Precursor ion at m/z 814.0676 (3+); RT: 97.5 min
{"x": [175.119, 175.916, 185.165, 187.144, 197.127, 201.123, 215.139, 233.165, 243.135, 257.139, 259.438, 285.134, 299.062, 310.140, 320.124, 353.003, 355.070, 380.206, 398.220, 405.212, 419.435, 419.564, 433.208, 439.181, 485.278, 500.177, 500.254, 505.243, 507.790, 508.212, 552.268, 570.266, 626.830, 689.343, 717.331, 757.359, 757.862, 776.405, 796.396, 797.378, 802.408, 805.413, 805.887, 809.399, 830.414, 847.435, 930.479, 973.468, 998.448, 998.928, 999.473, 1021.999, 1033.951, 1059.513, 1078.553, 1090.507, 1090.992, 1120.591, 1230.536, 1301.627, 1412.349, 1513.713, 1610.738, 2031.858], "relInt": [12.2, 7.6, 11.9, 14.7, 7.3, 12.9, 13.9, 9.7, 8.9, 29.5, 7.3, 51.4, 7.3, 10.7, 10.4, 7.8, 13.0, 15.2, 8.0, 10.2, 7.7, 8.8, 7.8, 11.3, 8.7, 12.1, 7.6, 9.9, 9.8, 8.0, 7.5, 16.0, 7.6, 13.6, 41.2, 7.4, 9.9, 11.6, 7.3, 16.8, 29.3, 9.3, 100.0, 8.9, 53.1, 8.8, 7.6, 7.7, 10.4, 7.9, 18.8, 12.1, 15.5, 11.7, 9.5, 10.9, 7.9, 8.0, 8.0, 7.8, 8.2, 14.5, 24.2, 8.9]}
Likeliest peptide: HFIGDFLPPDELEKFMETFK
Posterior probability: 90%
Mods: none
Explained intensity: 52%
Protein match: SURP and G-patch domain-containing protein 1 (SUGP1, Q8IWZ8)
Position in protein: 523-542
Taxon: Homo sapiens
Precursor neutral mass: 2439.181 Da
Fragment annotation: 215.139 internal-EL-CO | 243.135 internal-EL | 257.139 a2 | 285.134 b2 | 310.140 internal-PPD | 320.124 internal-GDF | 380.206 b3-H2O | 398.220 b3 | 405.212 internal-EKF | 433.208 internal-FIGD | 439.181 internal-PPDE | 570.266 b5 | 717.331 b6 | 757.359 y12++ | 757.862 y12++ iso1 | 797.378 y13-NH3++ | 805.887 y13++ | 830.414 b7 | 930.479 y7 | 1021.999 y17++ | 1059.513 y8 | 1301.627 y10 | 1513.713 y12

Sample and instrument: Material from Homo sapiens was analysed. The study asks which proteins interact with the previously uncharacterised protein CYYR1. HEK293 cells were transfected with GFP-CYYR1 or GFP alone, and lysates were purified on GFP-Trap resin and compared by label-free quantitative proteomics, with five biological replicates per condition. Sample details: strain: HEK293; material: cell lysate; extract: GFP-Trap affinity pull-down. The protein sample was treated with trypsin for digestion. Fragment spectra were generated by HCD and measured on Q Exactive HF-X.